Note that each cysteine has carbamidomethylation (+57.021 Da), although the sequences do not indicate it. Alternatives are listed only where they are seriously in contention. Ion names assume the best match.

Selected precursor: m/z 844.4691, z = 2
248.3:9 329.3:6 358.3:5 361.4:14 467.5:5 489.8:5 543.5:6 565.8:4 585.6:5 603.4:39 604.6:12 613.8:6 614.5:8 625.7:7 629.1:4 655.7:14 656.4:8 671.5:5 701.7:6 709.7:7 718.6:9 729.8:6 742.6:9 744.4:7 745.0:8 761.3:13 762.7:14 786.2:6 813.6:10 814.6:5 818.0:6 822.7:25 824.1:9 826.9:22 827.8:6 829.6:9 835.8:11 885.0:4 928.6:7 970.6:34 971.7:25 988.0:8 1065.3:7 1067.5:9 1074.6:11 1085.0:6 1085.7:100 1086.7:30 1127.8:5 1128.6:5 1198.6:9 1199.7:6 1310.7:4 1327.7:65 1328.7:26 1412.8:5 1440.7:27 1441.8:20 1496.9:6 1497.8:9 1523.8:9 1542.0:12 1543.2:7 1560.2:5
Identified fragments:
- 248.3: y2
- 329.3: a4
- 361.4: y3
- 603.4: y5
- 604.6: y5 13C
- 614.5: b6
- 671.5: b7
- 718.6: y6
- 742.6: b8
- 744.4: y14^2
- 813.6: a9
- 835.8: prec-18^2
- 928.6: y8-18
- 970.6: b10
- 971.7: b10 13C
- 1067.5: b11-18
- 1074.6: y10
- 1085.7: b11
- 1086.7: b11 13C
- 1198.6: b12
- 1199.7: b12 13C
- 1310.7: b13-17
- 1327.7: b13
- 1328.7: b13 13C
- 1440.7: b14
- 1441.8: b14 13C
- 1523.8: b15-18
- 1542.0: b15
- 1543.2: b15 13C
Shortlist:
1. SIGVTRGAVEDLELTK (high)
Bond coverage: 10 of 15
Precursor neutral mass: 1686.924 Da

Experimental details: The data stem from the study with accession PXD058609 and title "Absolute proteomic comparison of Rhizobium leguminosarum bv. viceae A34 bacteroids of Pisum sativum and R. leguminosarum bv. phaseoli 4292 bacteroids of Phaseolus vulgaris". Bacteroids purified from nodules, proteins acetone-precipitated, reduced, alkylated, digested with trypsin/Lys-C, spiked with Hi3 Phos B standard; nanoACQUITY UPLC 100 min gradient, LTQ-Orbitrap. The sample: material: root nodule bacteroids. The enzyme used for digestion was trypsin. The fragmentation method was CID, and the measurements were made on LTQ Orbitrap. Fragments were measured at unit resolution, so match them within 0.5 m/z.